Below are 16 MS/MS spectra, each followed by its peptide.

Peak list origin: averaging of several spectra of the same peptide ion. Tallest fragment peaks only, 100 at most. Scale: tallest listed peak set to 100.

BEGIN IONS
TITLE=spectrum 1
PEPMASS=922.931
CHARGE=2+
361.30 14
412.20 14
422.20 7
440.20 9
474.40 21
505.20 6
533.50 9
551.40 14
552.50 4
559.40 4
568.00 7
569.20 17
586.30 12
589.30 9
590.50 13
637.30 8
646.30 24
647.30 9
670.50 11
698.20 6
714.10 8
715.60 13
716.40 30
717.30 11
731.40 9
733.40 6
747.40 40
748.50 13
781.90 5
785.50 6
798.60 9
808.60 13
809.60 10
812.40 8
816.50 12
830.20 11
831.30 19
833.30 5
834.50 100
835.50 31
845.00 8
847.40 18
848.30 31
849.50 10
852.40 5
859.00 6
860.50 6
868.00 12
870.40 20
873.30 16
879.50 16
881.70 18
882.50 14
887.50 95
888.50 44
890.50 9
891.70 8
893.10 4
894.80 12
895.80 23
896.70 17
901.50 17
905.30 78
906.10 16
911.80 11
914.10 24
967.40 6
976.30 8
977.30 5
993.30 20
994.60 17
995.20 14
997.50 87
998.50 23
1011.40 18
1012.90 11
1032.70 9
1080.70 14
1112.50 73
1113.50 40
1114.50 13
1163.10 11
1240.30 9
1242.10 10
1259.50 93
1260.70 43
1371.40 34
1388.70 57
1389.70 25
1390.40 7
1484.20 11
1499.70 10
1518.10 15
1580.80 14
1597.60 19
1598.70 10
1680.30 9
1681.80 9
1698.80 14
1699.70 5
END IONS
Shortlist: {"VGGNEEFDYSTGDLITK": 0.99}
Order taken from the database: V1-G2, G3-E5
Peak identities: 834.50 = y8, 1259.50 = y11, 997.50 = y9, 1112.50 = y10, 1388.70 = y12, 1260.70 = y11+i, 747.40 = y7, 1113.50 = y10+i, 1371.40 = b13, 835.50 = y8+i, 848.30 = b8, 1389.70 = y12+i, 914.10 = parent-H2O(2+), 646.30 = y6, 998.50 = y9+i, 474.40 = y4, 993.30 = b9-H2O, 1597.60 = b15, 831.30 = b8-NH3, 1011.40 = b9, 569.20 = b6-NH3, 361.30 = y3, 1698.80 = b16, 748.50 = y7+i, 816.50 = y14(2+) or y8-H2O, 586.30 = b6, 830.20 = b8-H2O, 1598.70 = b15+i, 1499.70 = y13-H2O, 647.30 = y6+i, 440.20 = b5-NH3, 589.30 = y5, 845.00 = y15(2+), 568.00 = b6-H2O, 733.40 = b7, 1699.70 = b16+i

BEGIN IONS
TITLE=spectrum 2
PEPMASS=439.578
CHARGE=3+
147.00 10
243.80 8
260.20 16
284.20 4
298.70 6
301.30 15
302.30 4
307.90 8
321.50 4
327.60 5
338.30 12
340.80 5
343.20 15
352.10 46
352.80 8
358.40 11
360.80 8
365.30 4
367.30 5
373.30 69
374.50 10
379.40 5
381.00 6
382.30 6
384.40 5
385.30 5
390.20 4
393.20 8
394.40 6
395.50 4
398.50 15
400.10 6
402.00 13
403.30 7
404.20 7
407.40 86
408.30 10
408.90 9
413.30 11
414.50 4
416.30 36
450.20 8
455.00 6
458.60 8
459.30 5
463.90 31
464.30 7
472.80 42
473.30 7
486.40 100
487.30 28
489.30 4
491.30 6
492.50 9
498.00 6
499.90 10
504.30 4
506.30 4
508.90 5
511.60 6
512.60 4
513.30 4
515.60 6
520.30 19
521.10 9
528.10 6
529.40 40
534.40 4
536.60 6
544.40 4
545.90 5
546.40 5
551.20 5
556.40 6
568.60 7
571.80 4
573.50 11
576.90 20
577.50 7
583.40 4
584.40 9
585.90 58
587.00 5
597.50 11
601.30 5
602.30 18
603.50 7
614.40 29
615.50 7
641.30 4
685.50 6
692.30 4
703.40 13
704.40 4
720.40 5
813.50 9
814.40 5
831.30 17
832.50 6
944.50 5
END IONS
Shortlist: {"YHVSDTQILLK": 0.99}
Order taken from the database: Y1-H2, V3-D5
Peak identities: 486.40 = y4, 373.30 = y3, 585.90 = b10(2+), 352.10 = b6(2+), 472.80 = b8(2+), 529.40 = b9(2+), 463.90 = b8-H2O(2+), 614.40 = y5, 520.30 = b9-H2O(2+), 602.30 = b5, 831.30 = b7, 260.20 = y2, 343.20 = b6-H2O(2+), 301.30 = b2, 703.40 = b6, 358.40 = y6(2+), 147.00 = y1, 499.90 = y9-H2O(2+), 307.90 = y5(2+), 615.50 = y5+i, 508.90 = y9(2+), 944.50 = b8, 704.40 = b6+i

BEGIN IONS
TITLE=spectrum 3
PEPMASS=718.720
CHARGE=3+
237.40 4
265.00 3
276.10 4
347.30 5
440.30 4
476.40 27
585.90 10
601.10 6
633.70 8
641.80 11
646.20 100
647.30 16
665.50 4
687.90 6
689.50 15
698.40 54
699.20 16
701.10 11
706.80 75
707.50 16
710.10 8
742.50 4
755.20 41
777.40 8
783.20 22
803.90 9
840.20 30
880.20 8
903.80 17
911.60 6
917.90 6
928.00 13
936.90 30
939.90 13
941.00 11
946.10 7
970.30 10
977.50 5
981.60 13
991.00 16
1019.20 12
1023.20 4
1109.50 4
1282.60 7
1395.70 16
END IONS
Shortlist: {"TYSNSFVEILQILGIEATR": 0.90}
Order taken from the database: T1-Y2, S3-Q11
Peak identities: 646.20 = y6, 698.40 = b12(2+), 755.20 = b13(2+), 936.90 = y17-H2O(2+) or y17-NH3(2+), 840.20 = b15(2+), 476.40 = y4, 783.20 = b14(2+), 991.00 = b18(2+), 647.30 = y6+i, 1395.70 = b12, 689.50 = b12-H2O(2+), 939.90 = b17(2+), 981.60 = b18-H2O(2+), 641.80 = b11(2+), 1282.60 = b11, 347.30 = y3, 276.10 = y2, 265.00 = b2

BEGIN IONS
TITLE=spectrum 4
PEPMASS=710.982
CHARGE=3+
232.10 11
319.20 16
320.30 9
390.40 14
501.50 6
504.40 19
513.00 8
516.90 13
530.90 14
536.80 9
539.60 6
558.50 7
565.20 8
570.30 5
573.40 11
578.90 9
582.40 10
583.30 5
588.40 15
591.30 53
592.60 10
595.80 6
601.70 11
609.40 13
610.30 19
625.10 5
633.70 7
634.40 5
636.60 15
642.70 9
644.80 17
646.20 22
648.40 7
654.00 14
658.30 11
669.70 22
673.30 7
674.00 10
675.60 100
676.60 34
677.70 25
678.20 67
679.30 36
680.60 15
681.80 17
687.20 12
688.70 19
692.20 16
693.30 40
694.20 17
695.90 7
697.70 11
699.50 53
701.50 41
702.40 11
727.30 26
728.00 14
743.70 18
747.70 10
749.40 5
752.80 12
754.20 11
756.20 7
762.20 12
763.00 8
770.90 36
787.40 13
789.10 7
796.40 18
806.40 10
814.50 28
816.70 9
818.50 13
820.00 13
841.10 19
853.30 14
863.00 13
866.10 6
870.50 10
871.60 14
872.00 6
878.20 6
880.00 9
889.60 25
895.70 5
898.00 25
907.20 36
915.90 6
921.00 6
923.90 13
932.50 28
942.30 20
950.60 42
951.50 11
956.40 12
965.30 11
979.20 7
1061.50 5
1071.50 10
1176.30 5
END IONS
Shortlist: {"STNSHVSSLFDDYSSNASGR": 0.99}
Order taken from the database: S1-T2, N3-F10, D12-Y13, N16-A17
Peak identities: 678.20 = y7, 591.30 = y6, 950.60 = b18(2+), 679.30 = y7+i, 907.20 = b17(2+), 770.90 = b14(2+), 814.50 = b15(2+), 727.30 = b13(2+), 504.40 = y5, 319.20 = y3, 588.40 = b11(2+), 530.90 = b10(2+), 871.60 = y16(2+) or b16(2+), 956.40 = y9, 232.10 = y2, 1071.50 = y10, 979.20 = b19(2+), 648.40 = y18(3+)

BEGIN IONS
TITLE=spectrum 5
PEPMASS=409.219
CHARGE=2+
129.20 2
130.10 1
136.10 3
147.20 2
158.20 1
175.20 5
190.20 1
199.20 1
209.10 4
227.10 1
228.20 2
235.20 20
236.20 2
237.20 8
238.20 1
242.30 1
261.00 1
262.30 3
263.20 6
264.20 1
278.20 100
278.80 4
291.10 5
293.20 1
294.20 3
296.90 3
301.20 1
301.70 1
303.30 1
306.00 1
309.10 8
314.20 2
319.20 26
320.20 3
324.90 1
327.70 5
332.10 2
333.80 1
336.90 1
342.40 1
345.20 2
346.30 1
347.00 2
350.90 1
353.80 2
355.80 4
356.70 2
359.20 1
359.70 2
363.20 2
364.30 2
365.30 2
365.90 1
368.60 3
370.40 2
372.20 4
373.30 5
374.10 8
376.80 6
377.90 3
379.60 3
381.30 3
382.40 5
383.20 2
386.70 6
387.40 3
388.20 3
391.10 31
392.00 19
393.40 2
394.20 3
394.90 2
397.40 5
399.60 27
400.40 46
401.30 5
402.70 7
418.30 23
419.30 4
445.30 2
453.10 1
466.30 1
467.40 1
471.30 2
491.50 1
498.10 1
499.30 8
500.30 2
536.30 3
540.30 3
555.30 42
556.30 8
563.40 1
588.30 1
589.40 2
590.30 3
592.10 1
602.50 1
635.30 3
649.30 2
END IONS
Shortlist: {"YVHVGSR": 0.99}
Order taken from the database: Y1-V2
Peak identities: 278.20 = y5(2+), 400.40 = parent-H2O(2+), 555.30 = y5, 319.20 = y3, 418.30 = y4, 235.20 = a2, 499.30 = b4, 263.20 = b2, 175.20 = y1, 372.20 = a3, 419.30 = y4+i, 262.30 = y2, 500.30 = b4+i

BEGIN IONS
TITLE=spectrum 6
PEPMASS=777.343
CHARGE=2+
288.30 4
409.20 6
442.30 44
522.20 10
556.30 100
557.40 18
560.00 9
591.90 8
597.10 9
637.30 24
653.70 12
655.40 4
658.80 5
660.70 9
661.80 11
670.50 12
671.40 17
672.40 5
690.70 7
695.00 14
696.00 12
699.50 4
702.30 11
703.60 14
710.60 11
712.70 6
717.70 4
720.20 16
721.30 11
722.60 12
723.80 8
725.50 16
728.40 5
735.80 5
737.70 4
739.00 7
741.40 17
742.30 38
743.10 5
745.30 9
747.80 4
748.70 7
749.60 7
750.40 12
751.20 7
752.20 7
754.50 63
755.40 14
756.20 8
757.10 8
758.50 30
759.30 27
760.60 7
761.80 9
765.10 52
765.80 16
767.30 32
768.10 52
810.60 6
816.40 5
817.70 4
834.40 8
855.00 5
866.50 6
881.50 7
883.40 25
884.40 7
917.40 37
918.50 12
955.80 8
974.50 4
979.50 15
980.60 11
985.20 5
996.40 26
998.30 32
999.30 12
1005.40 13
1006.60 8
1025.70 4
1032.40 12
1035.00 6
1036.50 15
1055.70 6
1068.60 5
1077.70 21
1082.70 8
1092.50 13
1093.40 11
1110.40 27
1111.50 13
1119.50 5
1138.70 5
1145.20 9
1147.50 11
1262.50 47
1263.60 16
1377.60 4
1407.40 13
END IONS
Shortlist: {"YKDDDFVDFFDK": 0.99}
Order taken from the database: Y1-K2, F6-V7, F10-K12
Peak identities: 556.30 = y4, 768.10 = parent-H2O(2+), 1262.50 = y10, 442.30 = b7(2+), 917.40 = y7, 998.30 = b8, 767.30 = b6-NH3, 883.40 = b7, 637.30 = b5, 557.40 = y4+i, 671.40 = y5, 1263.60 = y10+i, 1032.40 = y8, 999.30 = b8+i, 918.50 = y7+i, 1147.50 = y9, 522.20 = b4, 884.40 = b7+i, 409.20 = y3, 866.50 = b7-NH3, 672.40 = y5+i

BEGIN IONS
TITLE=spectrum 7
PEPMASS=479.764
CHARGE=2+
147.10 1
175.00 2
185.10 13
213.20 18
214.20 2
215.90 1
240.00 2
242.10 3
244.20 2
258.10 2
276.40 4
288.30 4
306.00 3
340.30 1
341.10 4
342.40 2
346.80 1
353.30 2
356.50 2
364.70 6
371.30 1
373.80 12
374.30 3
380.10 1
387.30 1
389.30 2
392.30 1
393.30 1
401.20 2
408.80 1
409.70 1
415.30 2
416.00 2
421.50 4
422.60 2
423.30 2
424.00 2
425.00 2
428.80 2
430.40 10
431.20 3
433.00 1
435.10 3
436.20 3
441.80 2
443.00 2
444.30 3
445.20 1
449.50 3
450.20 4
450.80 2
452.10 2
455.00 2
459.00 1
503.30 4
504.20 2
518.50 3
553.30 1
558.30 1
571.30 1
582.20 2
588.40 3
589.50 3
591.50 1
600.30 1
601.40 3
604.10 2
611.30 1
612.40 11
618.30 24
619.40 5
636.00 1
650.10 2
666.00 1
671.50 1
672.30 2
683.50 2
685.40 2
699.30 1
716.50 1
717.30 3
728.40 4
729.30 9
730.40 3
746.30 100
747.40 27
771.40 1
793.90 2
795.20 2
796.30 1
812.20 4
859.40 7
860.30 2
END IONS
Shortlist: {"VLQDNLEK": 0.99}
Order taken from the database: N5-L6, E7-K8
Peak identities: 746.30 = y6, 747.40 = y6+i, 618.30 = y5, 213.20 = b2, 185.10 = a2, 373.80 = y6(2+), 430.40 = y7(2+), 729.30 = y6-NH3, 859.40 = y7, 619.40 = y5+i, 503.30 = y4, 341.10 = b3, 728.40 = y6-H2O, 730.40 = y6-NH3+i, 683.50 = b6, 860.30 = y7+i, 504.20 = y4+i

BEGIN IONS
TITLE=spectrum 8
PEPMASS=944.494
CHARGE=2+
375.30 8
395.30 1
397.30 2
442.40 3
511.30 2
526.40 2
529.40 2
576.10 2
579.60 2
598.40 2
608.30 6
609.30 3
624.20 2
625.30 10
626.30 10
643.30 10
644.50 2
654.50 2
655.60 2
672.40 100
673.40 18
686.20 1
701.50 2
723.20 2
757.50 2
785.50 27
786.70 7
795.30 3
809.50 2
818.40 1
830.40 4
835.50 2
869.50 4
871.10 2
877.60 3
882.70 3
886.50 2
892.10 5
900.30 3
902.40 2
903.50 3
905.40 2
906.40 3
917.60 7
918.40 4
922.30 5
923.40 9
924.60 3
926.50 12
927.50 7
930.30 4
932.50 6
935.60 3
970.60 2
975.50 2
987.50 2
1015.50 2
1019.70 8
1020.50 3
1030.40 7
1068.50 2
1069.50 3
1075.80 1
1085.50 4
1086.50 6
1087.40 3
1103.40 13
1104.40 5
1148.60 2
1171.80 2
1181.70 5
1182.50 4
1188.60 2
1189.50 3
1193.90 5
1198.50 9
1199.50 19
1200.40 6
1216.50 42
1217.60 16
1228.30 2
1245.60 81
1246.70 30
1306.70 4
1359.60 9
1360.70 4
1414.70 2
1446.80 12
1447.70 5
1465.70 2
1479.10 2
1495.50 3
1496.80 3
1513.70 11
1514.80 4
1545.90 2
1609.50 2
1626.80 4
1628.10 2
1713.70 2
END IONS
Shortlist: {"VENVSNPEAYIPTVLSR": 0.99}
Order taken from the database: V1-E2, N3-V4, A9-Y10, P12-T13, S16-R17
Peak identities: 672.40 = y6, 1245.60 = y11, 1216.50 = b11, 1246.70 = y11+i, 785.50 = y7, 1199.50 = b11-NH3, 673.40 = y6+i, 1217.60 = b11+i, 1103.40 = b10, 1446.80 = y13, 1513.70 = b14, 625.30 = b6-H2O, 643.30 = b6, 1359.60 = y12, 1198.50 = b11-H2O, 923.40 = b9-NH3, 1019.70 = y9, 375.30 = y3, 1086.50 = b10-NH3, 1200.40 = b11-NH3+i, 1447.70 = y13+i, 1104.40 = b10+i, 922.30 = b9-H2O, 1514.80 = b14+i, 869.50 = b8, 1085.50 = b10-H2O, 1360.70 = y12+i, 1626.80 = b15, 830.40 = y15(2+), 1087.40 = b10-NH3+i, 1496.80 = b14-NH3, 924.60 = b9-NH3+i, 935.60 = parent-H2O(2+), 442.40 = b4, 654.50 = y6-H2O, 1148.60 = y10, 1188.60 = a11, 1414.70 = b13

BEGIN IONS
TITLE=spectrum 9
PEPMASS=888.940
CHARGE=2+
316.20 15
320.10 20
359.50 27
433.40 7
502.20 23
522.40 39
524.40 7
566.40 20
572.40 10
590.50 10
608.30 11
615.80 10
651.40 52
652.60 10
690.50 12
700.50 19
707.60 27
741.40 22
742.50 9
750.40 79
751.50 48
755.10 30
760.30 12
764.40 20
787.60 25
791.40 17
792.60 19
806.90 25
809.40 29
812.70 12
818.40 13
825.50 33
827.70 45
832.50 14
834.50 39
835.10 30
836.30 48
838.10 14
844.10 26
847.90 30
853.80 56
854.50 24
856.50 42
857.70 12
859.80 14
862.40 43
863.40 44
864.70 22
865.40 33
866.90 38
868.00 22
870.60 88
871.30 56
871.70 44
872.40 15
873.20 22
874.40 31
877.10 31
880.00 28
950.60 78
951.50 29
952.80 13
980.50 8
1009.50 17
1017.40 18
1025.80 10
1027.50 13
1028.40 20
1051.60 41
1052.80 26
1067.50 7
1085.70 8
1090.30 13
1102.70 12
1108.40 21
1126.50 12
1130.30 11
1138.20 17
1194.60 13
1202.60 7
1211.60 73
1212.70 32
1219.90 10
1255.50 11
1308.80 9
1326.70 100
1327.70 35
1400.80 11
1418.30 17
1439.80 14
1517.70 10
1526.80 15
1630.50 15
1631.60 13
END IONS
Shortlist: {"YSSLDC[+57.0215]TSIVEYVIK": 0.99}
Order taken from the database: Y1-S2, Y12-V13, I14-K15
Peak identities: 1326.70 = y11, 750.40 = y6, 950.60 = y8, 1211.60 = y10, 651.40 = y5, 751.50 = y6+i, 863.40 = y7, 1051.60 = y9, 522.40 = y4, 1327.70 = y11+i, 1212.70 = y10+i, 951.50 = y8+i, 809.40 = b7-H2O, 880.00 = parent-H2O(2+), 320.10 = b3-H2O, 566.40 = b5, 1009.50 = b9-H2O, 1526.80 = y13, 1439.80 = y12, 1194.60 = y10-NH3, 1027.50 = b9, 1126.50 = b10, 1255.50 = b11, 652.60 = y5+i, 1517.70 = b13, 433.40 = b4-H2O

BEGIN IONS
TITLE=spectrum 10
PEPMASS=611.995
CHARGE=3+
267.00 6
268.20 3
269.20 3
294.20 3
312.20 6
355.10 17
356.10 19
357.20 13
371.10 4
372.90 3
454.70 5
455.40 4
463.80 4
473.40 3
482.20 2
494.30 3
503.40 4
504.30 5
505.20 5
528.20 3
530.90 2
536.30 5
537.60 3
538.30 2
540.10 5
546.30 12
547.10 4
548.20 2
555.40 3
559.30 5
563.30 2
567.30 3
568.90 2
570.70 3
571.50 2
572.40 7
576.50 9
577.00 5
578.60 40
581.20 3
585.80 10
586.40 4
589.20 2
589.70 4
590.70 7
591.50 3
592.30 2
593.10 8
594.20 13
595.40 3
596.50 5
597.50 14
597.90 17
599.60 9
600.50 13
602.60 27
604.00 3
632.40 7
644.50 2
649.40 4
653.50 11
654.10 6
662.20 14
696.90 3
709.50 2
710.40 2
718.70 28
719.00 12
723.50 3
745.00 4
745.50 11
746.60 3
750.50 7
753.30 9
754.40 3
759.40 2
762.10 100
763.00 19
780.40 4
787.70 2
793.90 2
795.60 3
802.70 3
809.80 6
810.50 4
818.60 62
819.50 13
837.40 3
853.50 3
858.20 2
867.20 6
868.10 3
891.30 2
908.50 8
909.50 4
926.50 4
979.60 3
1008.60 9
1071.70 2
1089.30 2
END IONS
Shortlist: {"TPISLQTNAYIENNKK": 0.99}
Order taken from the database: T7-N8, N13-K16
Peak identities: 762.10 = y13(2+), 818.60 = y14(2+), 578.60 = y15(3+), 718.70 = y12(2+), 597.90 = y10(2+), 662.20 = y11(2+), 546.30 = y14(3+), 745.50 = y6, 908.50 = y7, 632.40 = y5, 312.20 = b3, 909.50 = y7+i, 926.50 = b9, 503.40 = y4, 746.60 = y6+i, 979.60 = y8

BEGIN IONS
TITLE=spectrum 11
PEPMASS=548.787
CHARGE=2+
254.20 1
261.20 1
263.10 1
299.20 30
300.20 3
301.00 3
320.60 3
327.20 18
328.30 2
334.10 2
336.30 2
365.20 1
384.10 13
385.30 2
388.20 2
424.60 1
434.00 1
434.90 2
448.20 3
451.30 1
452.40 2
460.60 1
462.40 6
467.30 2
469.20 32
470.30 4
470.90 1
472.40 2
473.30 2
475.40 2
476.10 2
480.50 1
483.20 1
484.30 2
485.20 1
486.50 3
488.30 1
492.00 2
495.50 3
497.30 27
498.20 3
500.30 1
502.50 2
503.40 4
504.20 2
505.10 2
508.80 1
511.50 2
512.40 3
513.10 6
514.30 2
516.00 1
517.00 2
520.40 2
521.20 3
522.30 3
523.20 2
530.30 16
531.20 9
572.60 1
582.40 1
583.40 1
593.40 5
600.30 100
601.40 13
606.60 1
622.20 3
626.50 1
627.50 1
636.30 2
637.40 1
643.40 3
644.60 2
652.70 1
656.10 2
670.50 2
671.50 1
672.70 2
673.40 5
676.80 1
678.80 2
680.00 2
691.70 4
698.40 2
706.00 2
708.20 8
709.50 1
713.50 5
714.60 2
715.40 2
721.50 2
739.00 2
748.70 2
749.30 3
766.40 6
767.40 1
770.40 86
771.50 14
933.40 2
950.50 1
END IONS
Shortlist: {"YYGIPDLQK": 0.99}
Order taken from the database: L7-K9
Peak identities: 600.30 = y5, 770.40 = y7, 299.20 = a2, 497.30 = b4, 327.20 = b2, 771.50 = y7+i, 601.40 = y5+i, 384.10 = b3, 713.50 = y6, 503.40 = y4, 498.20 = b4+i, 388.20 = y3, 385.30 = b3+i, 714.60 = y6+i, 504.20 = y4+i

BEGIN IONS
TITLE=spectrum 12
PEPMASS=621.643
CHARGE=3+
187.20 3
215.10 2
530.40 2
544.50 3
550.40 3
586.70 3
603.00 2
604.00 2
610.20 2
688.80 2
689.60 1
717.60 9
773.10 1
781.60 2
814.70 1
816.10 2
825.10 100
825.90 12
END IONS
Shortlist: {"TISQGGLFPNDKEEEAK": 0.90}
Order taken from the database: T1-I2, G5-L7, F8-K17
Peak identities: 825.10 = y15(2+), 717.60 = y13(2+), 187.20 = a2, 550.40 = y15(3+), 781.60 = y14(2+), 215.10 = b2, 604.00 = y10(2+)

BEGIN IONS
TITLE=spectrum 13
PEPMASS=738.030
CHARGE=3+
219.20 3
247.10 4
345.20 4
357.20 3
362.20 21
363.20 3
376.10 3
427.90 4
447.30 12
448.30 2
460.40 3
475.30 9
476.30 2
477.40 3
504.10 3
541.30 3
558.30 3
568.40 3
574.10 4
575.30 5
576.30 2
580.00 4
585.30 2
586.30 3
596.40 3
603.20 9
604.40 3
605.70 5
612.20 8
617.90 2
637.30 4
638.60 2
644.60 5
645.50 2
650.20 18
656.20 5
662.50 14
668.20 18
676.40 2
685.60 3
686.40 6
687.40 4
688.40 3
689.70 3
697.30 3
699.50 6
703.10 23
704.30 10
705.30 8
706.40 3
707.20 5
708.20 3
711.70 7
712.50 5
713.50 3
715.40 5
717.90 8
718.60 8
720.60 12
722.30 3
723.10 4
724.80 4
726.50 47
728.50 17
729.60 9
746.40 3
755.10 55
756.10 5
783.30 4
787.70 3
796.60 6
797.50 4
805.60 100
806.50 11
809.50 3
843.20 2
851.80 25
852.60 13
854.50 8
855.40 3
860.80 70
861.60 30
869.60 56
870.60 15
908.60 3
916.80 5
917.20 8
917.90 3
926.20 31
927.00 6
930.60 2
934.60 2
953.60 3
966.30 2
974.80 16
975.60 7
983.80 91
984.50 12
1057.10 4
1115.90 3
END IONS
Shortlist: {"VFDIQTGQNQQVAAHDDAVR": 0.99}
Order taken from the database: V1-F2, N9-V12, A14-D17, A18-R20
Peak identities: 805.60 = y15(2+), 983.80 = y18(2+), 869.60 = y16(2+), 755.10 = y14(2+), 726.50 = y13(2+), 926.20 = y17(2+), 362.20 = b3, 662.50 = y12(2+), 447.30 = a4, 603.20 = b5, 475.30 = b4, 854.50 = y8, 783.30 = y7, 247.10 = b2, 345.20 = y3, 855.40 = y8+i, 363.20 = b3+i, 476.30 = b4+i

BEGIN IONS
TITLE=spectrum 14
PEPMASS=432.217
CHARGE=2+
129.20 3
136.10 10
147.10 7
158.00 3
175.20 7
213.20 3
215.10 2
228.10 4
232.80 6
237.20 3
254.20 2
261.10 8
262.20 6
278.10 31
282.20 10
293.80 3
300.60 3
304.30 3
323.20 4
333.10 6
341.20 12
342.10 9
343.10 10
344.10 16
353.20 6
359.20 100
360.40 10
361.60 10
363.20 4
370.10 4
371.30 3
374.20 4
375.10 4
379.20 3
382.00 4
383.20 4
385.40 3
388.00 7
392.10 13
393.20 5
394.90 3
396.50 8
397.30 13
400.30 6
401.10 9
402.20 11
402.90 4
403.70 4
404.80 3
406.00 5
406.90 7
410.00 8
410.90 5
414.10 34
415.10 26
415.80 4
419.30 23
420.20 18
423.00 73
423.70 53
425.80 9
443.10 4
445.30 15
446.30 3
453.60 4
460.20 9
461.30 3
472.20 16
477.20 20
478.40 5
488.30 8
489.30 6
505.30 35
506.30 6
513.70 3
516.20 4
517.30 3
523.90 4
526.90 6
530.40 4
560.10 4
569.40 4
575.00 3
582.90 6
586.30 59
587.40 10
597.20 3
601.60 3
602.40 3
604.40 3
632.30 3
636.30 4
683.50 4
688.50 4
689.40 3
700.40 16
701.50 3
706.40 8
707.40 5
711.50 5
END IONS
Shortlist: {"YNNIPDK": 0.99}
Order taken from the database: P5-D6
Peak identities: 359.20 = y3, 423.00 = parent-H2O(2+), 586.30 = y5, 505.30 = b4, 278.10 = b2, 477.20 = a4, 472.20 = y4, 700.40 = y6, 392.10 = b3, 341.20 = y3-H2O, 587.40 = y5+i, 360.40 = y3+i, 488.30 = b4-NH3, 261.10 = b2-NH3, 147.10 = y1, 506.30 = b4+i, 375.10 = b3-NH3, 374.20 = b3-H2O, 701.50 = y6+i

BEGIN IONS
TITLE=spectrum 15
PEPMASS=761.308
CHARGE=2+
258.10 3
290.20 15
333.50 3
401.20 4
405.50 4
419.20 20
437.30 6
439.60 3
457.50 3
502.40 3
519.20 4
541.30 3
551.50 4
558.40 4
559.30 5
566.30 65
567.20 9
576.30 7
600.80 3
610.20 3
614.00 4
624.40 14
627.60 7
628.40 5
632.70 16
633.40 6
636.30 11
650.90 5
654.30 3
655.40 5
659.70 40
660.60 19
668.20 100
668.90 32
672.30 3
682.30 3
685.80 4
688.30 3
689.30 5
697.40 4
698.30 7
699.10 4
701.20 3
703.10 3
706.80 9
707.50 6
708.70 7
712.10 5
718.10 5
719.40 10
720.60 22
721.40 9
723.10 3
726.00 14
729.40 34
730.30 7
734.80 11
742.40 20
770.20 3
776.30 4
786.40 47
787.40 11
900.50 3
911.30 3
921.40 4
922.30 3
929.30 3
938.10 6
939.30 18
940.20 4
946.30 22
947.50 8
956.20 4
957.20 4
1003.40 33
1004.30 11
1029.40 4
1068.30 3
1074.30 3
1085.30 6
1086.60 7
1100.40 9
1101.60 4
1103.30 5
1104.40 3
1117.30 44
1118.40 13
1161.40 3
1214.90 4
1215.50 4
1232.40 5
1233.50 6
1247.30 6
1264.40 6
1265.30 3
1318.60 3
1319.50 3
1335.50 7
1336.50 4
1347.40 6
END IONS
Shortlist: {"SVAM[+15.9949]NGC[+57.0215]GYFEDR": 0.99}
Order taken from the database: S1-V2, D12-R13
Peak identities: 668.20 = y11(2+), 566.30 = y4, 786.40 = y6, 1117.30 = y9, 729.40 = y5, 1003.40 = y8, 946.30 = y7, 419.20 = y3, 939.30 = b9-NH3, 632.70 = y10(2+), 290.20 = y2, 1118.40 = y9+i, 787.40 = y6+i, 1004.30 = y8+i, 567.20 = y4+i, 1100.40 = y9-NH3, 1335.50 = y11, 730.30 = y5+i, 576.30 = b6, 1264.40 = y10, 1232.40 = b11, 1336.50 = y11+i, 1215.50 = b11-NH3, 519.20 = b5, 940.20 = b9-NH3+i, 1101.60 = y9-NH3+i, 776.30 = b8-NH3, 401.20 = y3-H2O, 1318.60 = y11-NH3, 1265.30 = y10+i, 258.10 = b3

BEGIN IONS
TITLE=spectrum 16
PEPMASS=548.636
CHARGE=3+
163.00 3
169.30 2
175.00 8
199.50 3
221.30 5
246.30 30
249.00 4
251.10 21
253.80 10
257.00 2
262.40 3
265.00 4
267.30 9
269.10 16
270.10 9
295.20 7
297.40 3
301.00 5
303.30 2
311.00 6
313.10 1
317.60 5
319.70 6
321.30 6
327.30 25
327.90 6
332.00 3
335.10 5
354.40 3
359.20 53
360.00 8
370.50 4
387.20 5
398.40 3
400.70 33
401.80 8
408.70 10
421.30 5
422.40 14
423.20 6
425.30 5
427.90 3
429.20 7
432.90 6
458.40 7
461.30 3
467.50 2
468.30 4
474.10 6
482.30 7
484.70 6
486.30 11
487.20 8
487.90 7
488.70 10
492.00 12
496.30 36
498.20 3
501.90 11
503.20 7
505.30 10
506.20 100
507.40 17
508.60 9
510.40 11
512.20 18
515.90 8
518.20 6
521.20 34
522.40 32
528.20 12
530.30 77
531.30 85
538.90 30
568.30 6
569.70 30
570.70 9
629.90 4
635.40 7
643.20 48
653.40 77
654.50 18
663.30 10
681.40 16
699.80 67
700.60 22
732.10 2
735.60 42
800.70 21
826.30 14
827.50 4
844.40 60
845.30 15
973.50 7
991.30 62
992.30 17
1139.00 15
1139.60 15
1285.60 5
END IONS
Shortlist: {"TPVQAALYFFFLAR": 0.99}
Order taken from the database: T1-A6
Peak identities: 506.20 = y4, 653.40 = y5, 699.80 = b12(2+), 991.30 = b9, 844.40 = b8, 359.20 = y3, 643.20 = b11(2+), 735.60 = b13(2+), 496.30 = b9(2+), 400.70 = y6(2+), 569.70 = b10(2+), 538.90 = y8(2+), 246.30 = y2, 327.30 = y5(2+), 654.50 = y5+i, 507.40 = y4+i, 992.30 = b9+i, 681.40 = b7, 845.30 = b8+i, 253.80 = y4(2+), 663.30 = b7-H2O, 175.00 = y1, 973.50 = b9-H2O, 482.30 = y7(2+), 568.30 = b6, 1285.60 = b11

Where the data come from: Source organism: Schizosaccharomyces pombe. Fragmentation = CID. Fragment tolerance: 0.5 m/z.